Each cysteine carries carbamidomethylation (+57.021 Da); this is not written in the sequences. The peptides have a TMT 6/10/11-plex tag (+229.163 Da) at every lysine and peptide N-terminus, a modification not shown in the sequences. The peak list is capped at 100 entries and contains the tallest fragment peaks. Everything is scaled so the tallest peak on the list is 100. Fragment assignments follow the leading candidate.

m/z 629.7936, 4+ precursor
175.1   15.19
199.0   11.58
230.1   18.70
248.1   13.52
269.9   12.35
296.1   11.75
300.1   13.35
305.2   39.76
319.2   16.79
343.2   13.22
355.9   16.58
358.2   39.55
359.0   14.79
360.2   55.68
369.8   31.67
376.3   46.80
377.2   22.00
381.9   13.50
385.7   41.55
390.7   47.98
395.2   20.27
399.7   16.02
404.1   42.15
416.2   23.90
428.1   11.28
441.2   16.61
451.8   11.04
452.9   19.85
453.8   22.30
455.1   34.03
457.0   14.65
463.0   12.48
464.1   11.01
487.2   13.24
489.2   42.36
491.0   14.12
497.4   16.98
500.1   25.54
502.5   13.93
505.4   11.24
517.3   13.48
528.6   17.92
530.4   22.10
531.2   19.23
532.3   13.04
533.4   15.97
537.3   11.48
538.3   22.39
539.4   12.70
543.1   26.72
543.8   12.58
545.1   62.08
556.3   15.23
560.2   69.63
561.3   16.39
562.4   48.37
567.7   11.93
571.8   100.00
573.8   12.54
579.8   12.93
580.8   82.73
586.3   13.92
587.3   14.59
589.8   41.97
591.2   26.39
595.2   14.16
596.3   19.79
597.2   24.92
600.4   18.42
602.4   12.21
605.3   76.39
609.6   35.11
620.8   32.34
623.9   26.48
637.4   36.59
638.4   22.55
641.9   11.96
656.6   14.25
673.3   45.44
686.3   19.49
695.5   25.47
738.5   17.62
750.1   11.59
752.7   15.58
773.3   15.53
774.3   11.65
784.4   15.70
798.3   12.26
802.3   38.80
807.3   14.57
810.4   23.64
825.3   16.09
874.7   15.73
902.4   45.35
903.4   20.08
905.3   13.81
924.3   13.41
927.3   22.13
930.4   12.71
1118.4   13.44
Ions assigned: y1 +R at 175.1, y3 +GQ at 360.2, y4 +E at 489.2, y5 +A at 560.2, y6 +L at 673.3, y7 +E at 802.3, y8 +Q at 930.4, y10 +TS at 1118.4, b1 +Q at 358.2, b2 +P at 455.1, b3 +T at 556.3, y7-H2O at 784.4, b3-H2O at 538.3, b6-H2O at 905.3, precursor-H3PO4++++ at 605.3, y5 13C at 561.3
Rank 1: QPTVT(+79.97)SVCSETSQELAEGQR
Match confidence: 45%
Next best: QPTVTS(+79.97)VCSETSQELAEGQR, 35%; QPT(+79.97)VTSVCSETSQELAEGQR, 10%; QPTVTSVCS(+79.97)ETSQELAEGQR, 5%
Taxon: Homo sapiens
Neutral mass: 2515.145 Da

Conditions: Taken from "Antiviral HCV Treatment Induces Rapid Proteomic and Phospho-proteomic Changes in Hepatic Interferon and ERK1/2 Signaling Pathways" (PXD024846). Biological source: Homo sapiens. Sample details: material: liver biopsy; clinical group: chronic hepatitis C virus infection; treatment: before and after direct-acting antiviral therapy mixed in TMT plex. MS/MS acquired on Orbitrap Fusion. Expect fragment mass errors of up to 0.5 m/z.